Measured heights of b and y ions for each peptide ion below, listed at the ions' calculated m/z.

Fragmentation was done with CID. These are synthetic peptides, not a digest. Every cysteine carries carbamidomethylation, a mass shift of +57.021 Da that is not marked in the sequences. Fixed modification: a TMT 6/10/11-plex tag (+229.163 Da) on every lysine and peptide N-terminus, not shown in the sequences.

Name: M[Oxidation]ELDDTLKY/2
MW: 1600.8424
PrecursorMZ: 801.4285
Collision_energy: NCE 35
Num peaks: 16
377.206 50 b1+
492.266 20 y6++
506.248 100 b2+
539.339 180 y2+
619.332 70 b3+
652.423 90 y3+
710.892 809 b8++
734.359 400 b4+
753.471 999 y4+
849.386 509 b5+
868.498 739 y5+
950.434 50 b6+
983.525 160 y6+
1063.518 60 b7+
1096.609 220 y7+
1225.651 130 y8+

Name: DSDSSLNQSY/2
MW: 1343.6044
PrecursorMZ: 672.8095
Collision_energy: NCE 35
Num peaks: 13
269.113 381 y2+
397.172 143 y3+
511.215 476 y4+
547.256 95 b3+
624.299 95 y5+
634.288 190 b4+
711.331 143 y6+
721.320 190 b5+
798.363 48 y7+
834.404 999 b6+
948.447 428 b7+
1076.506 904 b8+
1163.538 95 b9+

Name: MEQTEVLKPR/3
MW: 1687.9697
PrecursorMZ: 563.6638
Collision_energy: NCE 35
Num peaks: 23
175.119 20 y1+
272.172 120 y2+
315.218 20 y3++
361.211 70 b1+
371.760 80 y4++
421.295 999 y5++
485.816 40 y6++
490.253 150 b2+
536.340 50 y7++
600.369 90 y8++
618.312 90 b3+
629.430 60 y3+
664.890 170 y9++
709.410 729 b8++
719.360 90 b4+
742.514 110 y4+
757.936 160 b9++
841.582 50 y5+
848.402 360 b5+
947.471 80 b6+
970.625 20 y6+
1060.555 40 b7+
1071.672 20 y7+

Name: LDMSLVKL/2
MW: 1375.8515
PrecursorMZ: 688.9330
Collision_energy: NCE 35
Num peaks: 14
343.254 90 b1+
458.281 500 b2+
460.296 10 y6++
489.360 320 y2+
588.428 160 y3+
589.322 100 b3+
623.386 999 b7++
676.354 80 b4+
701.512 60 y4+
788.544 160 y5+
789.438 180 b5+
888.506 190 b6+
919.585 420 y6+
1034.612 180 y7+

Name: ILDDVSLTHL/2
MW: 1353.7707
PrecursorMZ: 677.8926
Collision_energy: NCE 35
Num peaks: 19
269.161 90 y2+
335.200 10 y6++
343.254 80 b1+
370.208 60 y3+
450.227 60 y8++
456.338 40 b2+
483.293 50 y4+
506.769 70 y9++
570.325 50 y5+
571.365 140 b3+
612.345 999 b9++
686.392 130 b4+
784.420 60 y7+
785.461 90 b5+
872.493 80 b6+
899.447 20 y8+
985.577 110 b7+
1012.531 60 y9+
1086.624 250 b8+